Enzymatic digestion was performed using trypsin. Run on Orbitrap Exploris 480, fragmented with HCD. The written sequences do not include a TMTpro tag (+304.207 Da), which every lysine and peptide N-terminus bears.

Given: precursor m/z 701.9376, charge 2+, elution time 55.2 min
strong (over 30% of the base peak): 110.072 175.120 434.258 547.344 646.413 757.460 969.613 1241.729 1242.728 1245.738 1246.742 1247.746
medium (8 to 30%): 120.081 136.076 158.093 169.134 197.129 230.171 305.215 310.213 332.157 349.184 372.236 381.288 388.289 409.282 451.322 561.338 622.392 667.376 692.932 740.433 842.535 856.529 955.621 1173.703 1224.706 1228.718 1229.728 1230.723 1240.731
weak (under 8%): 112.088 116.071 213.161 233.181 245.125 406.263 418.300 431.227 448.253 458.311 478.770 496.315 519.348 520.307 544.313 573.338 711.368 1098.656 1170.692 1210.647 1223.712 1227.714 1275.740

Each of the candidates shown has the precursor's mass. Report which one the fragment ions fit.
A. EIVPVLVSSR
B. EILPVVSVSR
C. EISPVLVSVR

Answer A: EIVPVLVSSR. Per candidate, the matched b and y ions number 12 for A, 7 for B and 5 for C.

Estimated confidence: 99%
Peak assignments:
b3	646.413
y7	757.460
y1	175.120
b1	434.258
b2	547.344
y9	969.613
int IVP	310.213
b5	842.535
y7-NH3	740.433
int IVPV	409.282
y8	856.529
tag ion	305.215
y1-NH3	158.093
b6	955.621
y3	349.184
y3-NH3	332.157
prec-H2O²⁺	692.932
y5	561.338
y2-NH3	245.125
a1	406.263
immonium R-NH3	112.088
int PVLVS	496.315
y4-NH3	431.227
a2	519.348
y4	448.253
y5-NH3	544.313